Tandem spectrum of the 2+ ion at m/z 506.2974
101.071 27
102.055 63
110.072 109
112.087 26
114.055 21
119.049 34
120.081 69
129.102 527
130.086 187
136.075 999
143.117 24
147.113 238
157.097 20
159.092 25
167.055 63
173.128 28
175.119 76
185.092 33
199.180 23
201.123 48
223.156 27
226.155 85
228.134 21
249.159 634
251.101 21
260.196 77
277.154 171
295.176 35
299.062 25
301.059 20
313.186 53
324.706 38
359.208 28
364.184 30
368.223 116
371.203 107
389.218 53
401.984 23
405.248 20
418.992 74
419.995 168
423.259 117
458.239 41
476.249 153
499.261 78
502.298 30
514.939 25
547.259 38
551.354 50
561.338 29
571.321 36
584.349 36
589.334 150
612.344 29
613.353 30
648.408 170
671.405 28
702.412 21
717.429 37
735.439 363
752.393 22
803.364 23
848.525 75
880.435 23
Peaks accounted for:
147.113 → y1
260.196 → y2
423.259 → y3
551.354 → y4
648.408 → y5
324.706 → y5++
735.439 → y6
368.223 → y6++
848.525 → y7
277.154 → b2
364.184 → b3
589.334 → b5
752.393 → b6
129.102 → y1-H2O
130.086 → y1-NH3
405.248 → y3-H2O
717.429 → y6-H2O
571.321 → b5-H2O
249.159 → a2
561.338 → a5
157.097 → internal SP-CO
173.128 → internal LS-CO
185.092 → internal SP
201.123 → internal LS
226.155 → internal PK
295.176 → internal SPK-H2O
313.186 → internal SPK
389.218 → internal PKY
476.249 → internal SPKY
502.298 → internal PKYI
136.075 → imm Y
Proposed peptide: YLSPKYIK (0.99)
Modifications: none | Elemental formula: C50H78N10O12 | Monoisotopic mass: 1010.5801 Da | Precursor mass error: +0.2 ppm | Bond coverage: 7 of 7 | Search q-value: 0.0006 | Source protein: Eukaryotic initiation factor 4A-I (EIF4A1, P60842) | Residues: 170-177

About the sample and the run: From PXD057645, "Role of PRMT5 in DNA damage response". Organism(s): Homo sapiens. Proteolytic enzyme: trypsin. Spectra from Orbitrap Exploris 240, fragmentation method HCD.